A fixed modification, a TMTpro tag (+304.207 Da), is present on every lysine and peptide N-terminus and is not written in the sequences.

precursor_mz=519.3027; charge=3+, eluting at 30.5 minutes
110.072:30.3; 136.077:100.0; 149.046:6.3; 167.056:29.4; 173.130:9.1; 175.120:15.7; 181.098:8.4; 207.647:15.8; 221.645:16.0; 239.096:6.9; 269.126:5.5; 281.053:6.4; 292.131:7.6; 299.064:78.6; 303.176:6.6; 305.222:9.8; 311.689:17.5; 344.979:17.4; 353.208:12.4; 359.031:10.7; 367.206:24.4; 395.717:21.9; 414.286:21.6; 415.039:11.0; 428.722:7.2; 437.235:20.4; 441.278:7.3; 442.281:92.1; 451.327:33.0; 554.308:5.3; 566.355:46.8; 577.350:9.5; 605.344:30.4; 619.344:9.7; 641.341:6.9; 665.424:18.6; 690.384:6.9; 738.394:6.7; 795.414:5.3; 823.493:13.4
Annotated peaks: 110.072 -> immonium H; 136.077 -> immonium Y; 221.645 -> b(1)²⁺; 292.131 -> internal YQ; 303.176 -> b(2)²⁺; 367.206 -> b(3)²⁺; 395.717 -> b(4)²⁺; 414.286 -> a(1); 437.235 -> b(5)-H2O²⁺; 442.281 -> b(1); 451.327 -> y(1); 566.355 -> y(2); 577.350 -> a(2); 605.344 -> b(2); 665.424 -> y(3); 823.493 -> y(5)
Putative peptide: HYQGTVDK (99%)
Modified residues: only the fixed ones
Molecular formula: C57[13C]14H112N14[15N]4O20
Calculated mass: 1554.8651 Da
Precursor mass error: +13.6 ppm
Matched intensity: 61%
Backbone bonds with an ion: 7 of 7
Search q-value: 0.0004
Precursor neutral mass: 1554.886 Da
Residues the ladder does not order: none
Probably co-isolated: GEAGAAGPSGPAGPR (3+, m/z 519.28): 175.120 -> y(1); 554.308 -> y(6); 619.344 -> b(4); 641.341 -> y(7); 690.384 -> b(5); 738.394 -> y(8)

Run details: Sample: Mus musculus. The protease used was trypsin. Acquired on Q Exactive HF-X with HCD.